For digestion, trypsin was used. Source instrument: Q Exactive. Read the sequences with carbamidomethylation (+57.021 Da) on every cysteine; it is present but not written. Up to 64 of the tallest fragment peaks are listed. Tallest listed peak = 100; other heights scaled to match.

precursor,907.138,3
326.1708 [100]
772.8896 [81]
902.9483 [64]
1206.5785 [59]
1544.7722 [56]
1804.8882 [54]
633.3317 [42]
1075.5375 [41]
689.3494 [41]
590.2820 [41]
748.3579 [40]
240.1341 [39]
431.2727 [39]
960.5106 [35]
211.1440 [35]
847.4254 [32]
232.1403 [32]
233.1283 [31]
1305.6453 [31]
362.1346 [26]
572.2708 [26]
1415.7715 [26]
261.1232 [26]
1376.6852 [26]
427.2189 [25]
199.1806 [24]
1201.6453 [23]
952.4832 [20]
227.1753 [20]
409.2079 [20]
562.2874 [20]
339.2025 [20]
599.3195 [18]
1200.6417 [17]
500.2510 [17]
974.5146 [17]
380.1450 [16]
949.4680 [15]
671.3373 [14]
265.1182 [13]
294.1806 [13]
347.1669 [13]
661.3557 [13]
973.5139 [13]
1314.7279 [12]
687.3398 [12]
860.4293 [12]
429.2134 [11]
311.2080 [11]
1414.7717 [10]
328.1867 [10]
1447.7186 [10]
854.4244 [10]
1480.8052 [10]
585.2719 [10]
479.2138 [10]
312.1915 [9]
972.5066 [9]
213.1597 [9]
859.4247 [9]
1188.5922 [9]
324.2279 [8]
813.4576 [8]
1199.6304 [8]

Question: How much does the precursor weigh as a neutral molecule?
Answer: Using (m/z − 1.00728) × 3, the mass is 2718.392 Da.

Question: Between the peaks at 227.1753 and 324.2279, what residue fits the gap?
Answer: A difference of 97.0526 is observed; it matches proline (P), residue mass 97.0528.

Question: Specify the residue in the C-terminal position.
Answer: R (arginine).

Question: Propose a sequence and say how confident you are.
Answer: {"LLPLDTYVPYPAAVMDLVDSDKQR": "99%"}

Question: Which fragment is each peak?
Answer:
y(3)+	431.2727
y(5)+	633.3317
y(6)+	748.3579
y(7)+	847.4254
y(8)+	960.5106
y(9)+	1075.5375
y(10)+	1206.5785
y(11)+	1305.6453
y(12)+	1376.6852
y(13)+	1447.7186
y(14)+	1544.7722
y(14)++	772.8896
y(15)++	854.4244
y(16)+	1804.8882
y(16)++	902.9483
y(17)++	952.4832
b(2)+	227.1753
b(3)+	324.2279
b(13)+	1414.7717
a(2)+	199.1806
LP internal	211.1440
LV internal	213.1597
PY-CO internal	233.1283
PAA internal	240.1341
PY internal	261.1232
TY internal	265.1182
PLD internal	326.1708
DLV internal	328.1867
PAAV internal	339.2025
DTY-H2O internal	362.1346
DTY internal	380.1450
PLDT internal	427.2189
PYPA internal	429.2134
DTYV internal	479.2138
PYPAA internal	500.2510
PAAVMD internal	585.2719
PLDTY internal	590.2820
PYPAAV internal	599.3195
PLDTYV internal	689.3494

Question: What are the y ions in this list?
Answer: y3, y5, y6, y7, y8, y9, y10, y11, y12, y13, y14, y15, y16 and y17.

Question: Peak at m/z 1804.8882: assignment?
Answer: The ion observed at m/z 1804.8882 is y(16)+. It represents the last 16 residues (PYPAAVMDLVDSDKQR), charge 1+.

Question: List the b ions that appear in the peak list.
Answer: b2, b3 and b13.